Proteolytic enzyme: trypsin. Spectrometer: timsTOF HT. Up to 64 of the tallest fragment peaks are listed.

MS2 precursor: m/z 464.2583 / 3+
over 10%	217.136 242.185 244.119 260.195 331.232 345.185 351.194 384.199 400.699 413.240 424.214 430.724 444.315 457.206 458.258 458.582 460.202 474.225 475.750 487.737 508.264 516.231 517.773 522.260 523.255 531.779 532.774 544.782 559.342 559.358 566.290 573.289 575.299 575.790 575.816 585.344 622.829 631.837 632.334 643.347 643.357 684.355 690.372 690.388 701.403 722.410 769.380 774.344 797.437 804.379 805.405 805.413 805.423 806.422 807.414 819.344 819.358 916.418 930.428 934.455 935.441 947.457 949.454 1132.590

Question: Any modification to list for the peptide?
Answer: None.

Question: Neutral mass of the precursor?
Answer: 1389.753 Da. Working: subtract the proton mass 1.00728 from the m/z, then multiply by 3.

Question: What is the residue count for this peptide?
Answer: Its length is 12 residues.

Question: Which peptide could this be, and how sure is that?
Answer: KISKEDMDLAIK [near certain, 99%]

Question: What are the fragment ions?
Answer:
242.19,b2
260.20,y2
331.23,y3
351.19,b6++
413.24,internal DLAI
444.32,y4
458.26,precursor-H2O+++
458.58,precursor-NH3+++
460.20,internal SKED
474.23,b8++
522.26,b9-NH3++
523.26,y9-NH3++
531.78,y9++
559.34,y5
566.29,b10++
575.30,y10++
622.83,b11++
631.84,y11++
632.33,y11++ M+1
684.36,b6-NH3
690.39,y6
805.41,y7
930.43,b8-NH3
934.46,y8
947.46,b8

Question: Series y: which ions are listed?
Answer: y2, y3, y4, y5, y6, y7, y8, y9, y10 and y11.

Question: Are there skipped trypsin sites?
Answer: The number of missed sites is 2: after K1 and K4.

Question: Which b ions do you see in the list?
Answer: b2, b6, b8, b10 and b11.

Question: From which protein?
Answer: Archaeal histone A (NEF87_000915, A0ABY6HML1), residues 59 to 70.